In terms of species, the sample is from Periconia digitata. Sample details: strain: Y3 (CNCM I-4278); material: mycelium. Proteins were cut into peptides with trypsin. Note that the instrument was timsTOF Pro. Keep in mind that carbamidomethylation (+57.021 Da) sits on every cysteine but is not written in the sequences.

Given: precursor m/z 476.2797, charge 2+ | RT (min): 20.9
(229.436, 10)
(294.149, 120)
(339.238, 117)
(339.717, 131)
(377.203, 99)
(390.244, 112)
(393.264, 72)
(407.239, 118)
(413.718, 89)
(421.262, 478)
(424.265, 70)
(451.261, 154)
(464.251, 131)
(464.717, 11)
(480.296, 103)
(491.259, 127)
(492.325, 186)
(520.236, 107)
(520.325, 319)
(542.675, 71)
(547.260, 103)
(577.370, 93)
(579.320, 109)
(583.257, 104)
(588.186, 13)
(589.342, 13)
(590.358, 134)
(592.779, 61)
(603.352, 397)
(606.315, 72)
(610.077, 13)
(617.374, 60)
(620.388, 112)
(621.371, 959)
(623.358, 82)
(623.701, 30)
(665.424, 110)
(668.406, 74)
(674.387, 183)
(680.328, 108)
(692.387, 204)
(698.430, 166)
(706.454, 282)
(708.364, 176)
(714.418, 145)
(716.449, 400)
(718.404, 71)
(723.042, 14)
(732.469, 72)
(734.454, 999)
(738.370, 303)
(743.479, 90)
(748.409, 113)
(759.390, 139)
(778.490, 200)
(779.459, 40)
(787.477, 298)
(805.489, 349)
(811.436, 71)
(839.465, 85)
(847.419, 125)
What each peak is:
b4+	421.262
b5+ +V	520.325
b6+ +T	621.371
b7+ +I	734.454
b8+ +A	805.489
y7-NH3+	708.364
b6-H2O+	603.352
b7-H2O+	716.449
b8-H2O+	787.477
a5+	492.325
LGHV internal	407.239
Candidate peptides:
#1 LLGHVTIAQ, good
Modified residues: none | Elemental formula: C43H74N12O12 | Precursor mass error: -10.6 ppm | Explained intensity: 48% | Cleavages seen: 5 of 8 | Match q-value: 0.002 | Source protein: Histone H2A (PDIGIT_LOCUS12072, A0A9W4UQ42) | Residues: 99-107